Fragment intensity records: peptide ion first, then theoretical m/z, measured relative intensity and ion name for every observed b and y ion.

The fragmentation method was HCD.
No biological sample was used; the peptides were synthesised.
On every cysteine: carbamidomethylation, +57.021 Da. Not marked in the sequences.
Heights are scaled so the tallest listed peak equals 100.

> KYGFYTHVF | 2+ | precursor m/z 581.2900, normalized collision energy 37
(166.09 95) y1
(265.15 33) y2
(292.17 25) b2
(402.21 40) y3
(449.22 39) b7^2
(503.26 27) y4
(659.32 25) b5
(760.37 100) b6
(870.41 52) y7
(897.43 73) b7
(1033.48 33) y8

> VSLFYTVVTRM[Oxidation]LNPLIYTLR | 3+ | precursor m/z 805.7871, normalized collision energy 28
(175.12 3) y1
(187.11 18) b2
(300.19 15) b3
(438.27 21) y7^2
(447.26 13) b4
(552.31 13) y4
(657.35 14) b11^2
(665.40 14) y5
(703.40 10) y11^2
(711.37 4) b6
(753.93 20) y12^2
(803.46 40) y13^2
(810.44 6) b7
(853.00 34) y14^2
(875.53 55) y7
(903.52 74) y15^2
(985.05 100) y16^2
(989.58 12) y8
(1058.58 74) y17^2
(1115.13 24) y18^2
(1158.64 20) y19^2
(1540.82 10) b13

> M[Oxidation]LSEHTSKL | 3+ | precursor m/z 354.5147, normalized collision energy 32
(132.10 100) y1
(260.20 49) y2
(293.17 39) y5^2
(347.23 39) y3
(401.21 42) y7^2
(448.28 52) y4
(477.20 30) b4
(585.34 26) y5
(801.41 14) y7

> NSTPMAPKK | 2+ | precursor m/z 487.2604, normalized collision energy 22
(147.11 5) y1
(202.08 34) b2
(275.21 1) y2
(303.13 15) b3
(336.20 9) y6^2
(372.26 7) y3
(386.72 15) y7^2
(430.24 7) y8^2
(443.30 3) y4
(531.22 1) b5
(574.34 2) y5
(602.26 3) b6
(671.39 100) y6
(772.44 25) y7
(827.41 2) b8
(859.47 3) y8

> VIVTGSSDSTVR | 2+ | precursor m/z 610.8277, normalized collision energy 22
(175.12 3) y1
(213.16 99) b2
(274.19 1) y2
(312.23 38) b3
(375.24 1) y3
(413.28 20) b4
(455.22 6) y9^2
(462.27 3) y4
(470.30 5) b5
(504.75 72) y10^2
(557.33 3) b6
(561.29 6) y11^2
(577.29 6) y5
(644.36 1) b7
(664.33 12) y6
(751.36 19) y7
(759.39 2) b8
(808.38 61) y8
(909.43 94) y9
(947.47 1) b10
(1008.50 100) y10
(1121.58 1) y11

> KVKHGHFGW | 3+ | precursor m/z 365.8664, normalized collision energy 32
(205.10 100) y1
(228.17 16) b2
(262.12 57) y2
(344.21 11) b6^2
(356.27 5) b3
(370.67 5) y6^2
(417.74 17) b7^2
(434.71 6) y7^2
(446.25 9) b8^2
(484.25 6) y8^2
(546.25 12) y4
(550.35 6) b5
(603.27 11) y5
(687.40 6) b6
(740.33 16) y6

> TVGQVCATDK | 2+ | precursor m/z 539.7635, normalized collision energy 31
(147.11 11) y1
(201.12 31) b2
(258.14 5) b3
(262.14 3) y2
(363.19 4) y3
(434.22 8) y4
(489.24 3) y9^2
(594.26 19) y5
(693.32 20) y6
(821.38 10) y7
(878.40 100) y8

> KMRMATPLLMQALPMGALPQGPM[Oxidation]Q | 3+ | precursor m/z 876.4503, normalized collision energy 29
(147.08 62) y1
(391.16 37) y3
(448.19 28) y4
(465.26 14) b8^2
(521.80 34) b9^2
(587.32 20) b10^2
(651.35 45) b11^2
(673.30 100) y6
(686.87 90) b12^2
(719.37 16) b6
(743.41 61) b13^2
(786.38 14) y7
(857.42 15) y8
(921.48 40) b17^2
(978.03 51) b18^2
(1042.59 22) b9
(1090.58 27) b20^2
(1119.09 24) b21^2
(1142.53 46) y11
(1173.63 17) b10
(1485.81 37) b13

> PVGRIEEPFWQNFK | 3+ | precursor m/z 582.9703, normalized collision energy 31
(147.11 37) y1
(197.13 27) b2
(254.15 3) b3
(294.18 25) y2
(326.69 16) b6^2
(391.21 49) b7^2
(408.22 26) y3
(439.74 83) b8^2
(483.75 50) y7^2
(513.27 14) b9^2
(536.28 24) y4
(606.31 7) b10^2
(652.38 21) b6
(670.34 6) b11^2
(722.36 69) y5
(747.38 8) y11^2
(775.89 100) y12^2
(781.42 83) b7
(825.43 88) y13^2
(869.43 29) y6
(966.48 46) y7
(1025.54 21) b9

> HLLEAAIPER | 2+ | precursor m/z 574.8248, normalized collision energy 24
(175.12 5) y1
(251.15 86) b2
(364.23 13) b3
(401.21 16) y3
(449.75 1) y8^2
(493.28 11) b4
(506.30 1) y9^2
(514.30 6) y4
(564.31 6) b5
(585.34 11) y5
(635.35 8) b6
(656.37 18) y6
(748.44 13) b7
(785.42 29) y7
(845.49 1) b8
(898.50 100) y8
(974.53 2) b9
(1011.58 20) y9

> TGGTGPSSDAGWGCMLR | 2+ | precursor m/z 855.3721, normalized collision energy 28
(159.08 11) b2
(175.12 25) y1
(216.10 15) b3
(288.20 13) y2
(317.15 17) b4
(374.17 18) b5
(419.24 16) y3
(471.22 1) b6
(558.25 5) b7
(579.27 19) y4
(636.30 98) y5
(645.28 4) b8
(668.79 100) y12^2
(697.30 93) y13^2
(747.83 30) y14^2
(760.31 15) b9
(776.34 37) y15^2
(804.85 13) y16^2
(822.37 35) y6
(831.35 8) b10
(879.40 98) y7
(888.37 4) b11
(950.43 72) y8
(1065.46 58) y9
(1074.45 8) b12
(1152.49 54) y10
(1239.52 21) y11
(1336.58 89) y12
(1393.60 49) y13
(1422.54 1) b15

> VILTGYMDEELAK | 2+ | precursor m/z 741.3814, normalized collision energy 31
(147.11 16) y1
(213.16 100) b2
(218.15 6) y2
(326.24 17) b3
(331.23 6) y3
(427.29 6) b4
(460.28 9) y4
(578.76 4) y10^2
(589.32 13) y5
(635.31 3) y11^2
(704.35 17) y6
(835.39 18) y7
(998.45 14) y8
(1055.47 40) y9
(1156.52 45) y10
(1269.60 33) y11

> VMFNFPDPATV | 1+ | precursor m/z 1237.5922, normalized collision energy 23
(387.22 12) y4
(599.30 100) y6
(639.30 23) b5
(746.37 23) y7
(851.38 30) b7
(1007.48 13) y9
(1019.47 22) b9
(1120.51 25) b10